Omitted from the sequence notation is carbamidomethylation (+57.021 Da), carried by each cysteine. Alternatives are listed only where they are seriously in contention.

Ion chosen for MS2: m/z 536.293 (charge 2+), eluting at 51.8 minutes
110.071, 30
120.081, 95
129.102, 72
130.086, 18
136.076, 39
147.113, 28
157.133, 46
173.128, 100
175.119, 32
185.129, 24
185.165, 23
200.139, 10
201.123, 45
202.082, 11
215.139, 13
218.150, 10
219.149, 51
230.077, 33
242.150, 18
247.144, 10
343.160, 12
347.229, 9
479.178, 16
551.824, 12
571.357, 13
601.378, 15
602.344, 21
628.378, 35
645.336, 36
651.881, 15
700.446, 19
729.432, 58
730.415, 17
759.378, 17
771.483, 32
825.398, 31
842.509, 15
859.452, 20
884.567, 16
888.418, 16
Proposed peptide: NDITGPVSIR - 99%
Mods: none
Monoisotopic mass: 1070.5720 Da
Matched intensity: 19%
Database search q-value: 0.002
Precursor neutral mass: 1070.571 Da
Peptide ends: one end was not made by the enzyme
Order not shown by the fragments: N1-D2, P6-I9
Fragment assignments: y1 175.119 | a2 202.082 | b2 230.077 | b3 343.160 | y5 571.357 | y6 628.378 | y7 729.432 | y8 842.509

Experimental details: Protease: trypsin. For these measurements the instrument was Orbitrap Exploris 480 and fragmentation was done by HCD.